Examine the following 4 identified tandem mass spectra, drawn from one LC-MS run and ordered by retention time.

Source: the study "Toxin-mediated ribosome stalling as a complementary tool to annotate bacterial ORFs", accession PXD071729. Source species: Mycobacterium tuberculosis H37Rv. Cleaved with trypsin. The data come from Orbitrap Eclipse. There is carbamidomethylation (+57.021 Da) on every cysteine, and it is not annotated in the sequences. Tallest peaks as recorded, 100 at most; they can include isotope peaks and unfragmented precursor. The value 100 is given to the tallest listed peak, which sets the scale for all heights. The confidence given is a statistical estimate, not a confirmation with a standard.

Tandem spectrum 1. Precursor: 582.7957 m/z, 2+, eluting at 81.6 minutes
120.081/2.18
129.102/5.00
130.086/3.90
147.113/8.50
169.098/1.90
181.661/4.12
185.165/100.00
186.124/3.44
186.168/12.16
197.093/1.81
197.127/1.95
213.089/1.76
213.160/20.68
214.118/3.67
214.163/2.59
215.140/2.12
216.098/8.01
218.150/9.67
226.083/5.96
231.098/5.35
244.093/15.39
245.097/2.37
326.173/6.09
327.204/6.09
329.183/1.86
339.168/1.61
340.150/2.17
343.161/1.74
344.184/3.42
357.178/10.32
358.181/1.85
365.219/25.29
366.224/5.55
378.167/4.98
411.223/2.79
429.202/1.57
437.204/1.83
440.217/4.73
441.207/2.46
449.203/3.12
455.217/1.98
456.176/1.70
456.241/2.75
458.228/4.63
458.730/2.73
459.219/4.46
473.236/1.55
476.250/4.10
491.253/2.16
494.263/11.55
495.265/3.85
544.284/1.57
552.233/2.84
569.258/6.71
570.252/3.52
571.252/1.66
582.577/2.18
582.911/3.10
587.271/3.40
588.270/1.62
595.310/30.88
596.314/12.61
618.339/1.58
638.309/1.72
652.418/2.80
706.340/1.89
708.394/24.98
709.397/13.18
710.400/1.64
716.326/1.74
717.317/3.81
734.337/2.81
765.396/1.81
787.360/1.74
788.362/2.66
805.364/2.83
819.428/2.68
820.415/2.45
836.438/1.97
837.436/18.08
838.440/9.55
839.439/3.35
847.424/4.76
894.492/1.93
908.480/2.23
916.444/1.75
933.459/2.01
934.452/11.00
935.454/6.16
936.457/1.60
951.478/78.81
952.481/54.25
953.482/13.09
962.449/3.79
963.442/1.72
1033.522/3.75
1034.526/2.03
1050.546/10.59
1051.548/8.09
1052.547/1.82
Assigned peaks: 618.339 is y5, 765.396 is y6, 836.438 is y7, 951.478 is y8, 1050.546 is y9, 214.118 is b2, 819.428 is y7-NH3, 933.459 is y8-H2O, 934.452 is y8-NH3, 1033.522 is y9-NH3, 197.093 is b2-NH3, 186.124 is a2, 120.081 is imm(F), 935.454 is y8-NH3 isotope, 936.457 is y8-NH3 2nd isotope, 952.481 is y8 isotope, 953.482 is y8 2nd isotope, 1034.526 is y9-NH3 isotope, 1051.548 is y9 isotope, 1052.547 is y9 2nd isotope
Peptide: NVDAFLAVCR (99%)
Modifications: only the fixed ones
Bonds covered: 5 of 9
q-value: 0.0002
From protein: Phosphoribosylformylglycinamidine synthase subunit PurL (purL, P9WHL7)
Neutral mass: 1163.577 Da

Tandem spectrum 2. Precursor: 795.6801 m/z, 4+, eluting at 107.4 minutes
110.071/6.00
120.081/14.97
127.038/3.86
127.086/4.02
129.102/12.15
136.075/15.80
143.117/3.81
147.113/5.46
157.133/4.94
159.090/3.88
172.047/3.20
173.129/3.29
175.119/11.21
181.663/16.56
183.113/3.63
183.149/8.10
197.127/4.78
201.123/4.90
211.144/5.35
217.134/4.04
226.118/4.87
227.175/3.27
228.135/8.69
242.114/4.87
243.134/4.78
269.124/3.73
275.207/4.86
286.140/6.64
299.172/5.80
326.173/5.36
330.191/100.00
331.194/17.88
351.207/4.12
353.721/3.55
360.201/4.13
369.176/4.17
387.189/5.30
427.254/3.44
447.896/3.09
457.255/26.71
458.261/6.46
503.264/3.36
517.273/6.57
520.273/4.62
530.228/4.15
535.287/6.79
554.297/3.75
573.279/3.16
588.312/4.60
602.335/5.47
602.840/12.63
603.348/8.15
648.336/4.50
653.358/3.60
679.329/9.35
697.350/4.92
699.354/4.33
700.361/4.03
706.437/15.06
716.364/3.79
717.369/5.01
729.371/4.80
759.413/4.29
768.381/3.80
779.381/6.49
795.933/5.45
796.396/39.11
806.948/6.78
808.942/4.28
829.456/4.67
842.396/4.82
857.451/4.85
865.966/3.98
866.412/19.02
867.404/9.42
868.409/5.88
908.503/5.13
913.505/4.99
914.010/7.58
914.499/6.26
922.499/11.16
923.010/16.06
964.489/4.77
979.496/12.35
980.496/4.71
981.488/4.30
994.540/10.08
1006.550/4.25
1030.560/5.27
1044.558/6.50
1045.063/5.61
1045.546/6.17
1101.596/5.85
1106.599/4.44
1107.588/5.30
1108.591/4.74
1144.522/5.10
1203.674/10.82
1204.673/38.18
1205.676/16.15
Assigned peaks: 147.113 is y1, 520.273 is y5, 648.336 is y6, 779.381 is y7, 866.412 is y8, 979.496 is y9, 228.135 is b2, 299.172 is b3, 865.966 is b16^2+, 922.499 is b17^2+, 1044.558 is b19^2+, 129.102 is y1-H2O, 857.451 is b16-NH3^2+, 913.505 is b17-H2O^2+, 914.010 is b17-NH3^2+, 110.071 is imm(H), 120.081 is imm(F), 980.496 is y9 isotope, 1045.063 is b19^2+ isotope
Peptide: VQAITRPDGKPIEHTSIPFLISMQGTSQK (90%)
Modifications: none
Bonds covered: 11 of 28
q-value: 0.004
From protein: Siderophore exporter MmpL5 (mmpL5, P9WJV1)
Neutral mass: 3178.691 Da

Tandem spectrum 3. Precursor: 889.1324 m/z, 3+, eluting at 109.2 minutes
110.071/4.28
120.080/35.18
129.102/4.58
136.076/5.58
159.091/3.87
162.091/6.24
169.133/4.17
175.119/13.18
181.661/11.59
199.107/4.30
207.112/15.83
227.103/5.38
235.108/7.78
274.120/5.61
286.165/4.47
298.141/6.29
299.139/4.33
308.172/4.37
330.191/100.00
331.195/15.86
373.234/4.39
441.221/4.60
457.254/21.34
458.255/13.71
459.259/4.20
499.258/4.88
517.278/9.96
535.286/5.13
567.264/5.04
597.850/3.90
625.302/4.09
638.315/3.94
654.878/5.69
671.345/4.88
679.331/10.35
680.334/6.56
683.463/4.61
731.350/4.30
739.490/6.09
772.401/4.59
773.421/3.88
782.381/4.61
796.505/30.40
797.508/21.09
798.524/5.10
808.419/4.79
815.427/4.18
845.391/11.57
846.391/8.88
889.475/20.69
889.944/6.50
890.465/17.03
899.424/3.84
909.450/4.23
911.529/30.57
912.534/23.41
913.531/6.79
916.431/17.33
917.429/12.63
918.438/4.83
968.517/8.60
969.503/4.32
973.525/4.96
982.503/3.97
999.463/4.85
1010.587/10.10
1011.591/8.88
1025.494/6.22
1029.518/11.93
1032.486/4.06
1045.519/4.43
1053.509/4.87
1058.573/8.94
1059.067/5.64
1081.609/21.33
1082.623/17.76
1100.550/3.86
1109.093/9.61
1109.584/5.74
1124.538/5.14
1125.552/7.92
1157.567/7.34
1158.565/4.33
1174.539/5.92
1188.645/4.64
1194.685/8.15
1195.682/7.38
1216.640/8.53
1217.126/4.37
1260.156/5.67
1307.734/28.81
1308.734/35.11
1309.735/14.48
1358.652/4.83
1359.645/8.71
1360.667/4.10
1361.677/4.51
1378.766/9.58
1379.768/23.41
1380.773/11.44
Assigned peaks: 175.119 is y1, 739.490 is y7, 796.505 is y8, 911.529 is y9, 1010.587 is y10, 1307.734 is y13, 1378.766 is y14, 235.108 is b2, 1174.539 is b12, 1358.652 is b14, 274.120 is b3-H2O, 207.112 is a2, 298.141 is int APE, 308.172 is int GHI, 110.071 is imm(H), 120.080 is imm(F), 797.508 is y8 isotope, 912.534 is y9 isotope, 913.531 is y9 2nd isotope, 1011.591 is y10 isotope, 1308.734 is y13 isotope, 1309.735 is y13 2nd isotope
Peptide: FSGGTTGLCVGHIAPEAVDGGPIALLR (90%)
Modifications: only the fixed ones
Bonds covered: 9 of 26
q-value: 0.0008
From protein: Dihydroxy-acid dehydratase (ilvD, P9WKJ5)
Neutral mass: 2664.375 Da
Likely also present: IAVSYHTPVILLSDGAIANGSEPWR [z=3] - 731.350 is y6, 772.401 is b7, 845.391 is y7, 916.431 is y8, 968.517 is b9, 1081.609 is b10, 1100.550 is y10, 1157.567 is y11, 1194.685 is b11

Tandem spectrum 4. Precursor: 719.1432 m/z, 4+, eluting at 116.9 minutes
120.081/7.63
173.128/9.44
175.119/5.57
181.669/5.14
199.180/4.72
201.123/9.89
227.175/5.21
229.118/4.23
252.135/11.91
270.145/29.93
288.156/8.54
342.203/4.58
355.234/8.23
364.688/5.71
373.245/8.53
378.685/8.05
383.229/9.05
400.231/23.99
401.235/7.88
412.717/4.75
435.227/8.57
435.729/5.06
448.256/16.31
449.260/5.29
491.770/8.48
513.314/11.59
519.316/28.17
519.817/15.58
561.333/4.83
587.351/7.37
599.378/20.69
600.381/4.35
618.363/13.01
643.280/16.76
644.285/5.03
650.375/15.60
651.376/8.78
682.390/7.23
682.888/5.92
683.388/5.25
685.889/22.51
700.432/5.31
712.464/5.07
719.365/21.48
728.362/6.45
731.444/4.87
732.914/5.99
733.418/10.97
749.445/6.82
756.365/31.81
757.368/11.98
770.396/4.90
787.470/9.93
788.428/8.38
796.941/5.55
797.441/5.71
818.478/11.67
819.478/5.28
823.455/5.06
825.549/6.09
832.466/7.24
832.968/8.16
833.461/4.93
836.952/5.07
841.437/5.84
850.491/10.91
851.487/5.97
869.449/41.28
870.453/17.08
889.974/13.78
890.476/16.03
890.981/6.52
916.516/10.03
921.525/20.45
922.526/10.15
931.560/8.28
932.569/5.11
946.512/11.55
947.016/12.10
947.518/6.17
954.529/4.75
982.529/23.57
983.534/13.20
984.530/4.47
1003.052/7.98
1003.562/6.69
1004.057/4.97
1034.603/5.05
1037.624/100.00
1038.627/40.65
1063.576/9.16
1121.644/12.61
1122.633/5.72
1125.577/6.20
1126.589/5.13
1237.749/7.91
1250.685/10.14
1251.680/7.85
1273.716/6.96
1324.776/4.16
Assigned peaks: 175.119 is y1, 400.231 is y3, 513.314 is y4, 650.375 is y5, 749.445 is y6, 850.491 is y7, 921.525 is y8, 1034.603 is y9, 1121.644 is y10, 1250.685 is y11, 682.390 is y12^2+, 732.914 is y13^2+, 796.941 is y14^2+, 832.466 is y15^2+, 889.974 is y16^2+, 946.512 is y17^2+, 1003.052 is y18^2+, 643.280 is b6, 756.365 is b7, 378.685 is b7^2+, 869.449 is b8, 435.227 is b8^2+, 982.529 is b9, 491.770 is b9^2+, 788.428 is y14-NH3^2+, 823.455 is y15-H2O^2+, 342.203 is int LLD, 355.234 is int QLL, 401.235 is y3 isotope, 435.729 is b8^2+ isotope, 644.285 is b6 isotope, 651.376 is y5 isotope, 682.888 is y12^2+ isotope, 683.388 is y12^2+ 2nd isotope, 757.368 is b7 isotope, 797.441 is y14^2+ isotope, 832.968 is y15^2+ isotope, 851.487 is y7 isotope, 870.453 is b8 isotope, 890.476 is y16^2+ isotope, 890.981 is y16^2+ 2nd isotope, 922.526 is y8 isotope, 947.016 is y17^2+ isotope, 947.518 is y17^2+ 2nd isotope, 983.534 is b9 isotope, 984.530 is b9 2nd isotope, 1003.562 is y18^2+ isotope, 1004.057 is y18^2+ 2nd isotope, 1251.680 is y11 isotope
Peptide: GRDEGQLLLLDAQTLESIATVHLPQR (99%)
Modifications: none
Bonds covered: 19 of 25
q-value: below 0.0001
From protein: Carotenoid cleavage oxygenase (Rv0654, P9WPR5)
Neutral mass: 2872.544 Da
Likely also present: ISSLPDLLPLLEK [z=2] - 201.123 is b2, 288.156 is b3, 599.378 is y5, 712.464 is y6, 825.549 is y7, 1037.624 is y9, 1237.749 is y11, 1324.776 is y12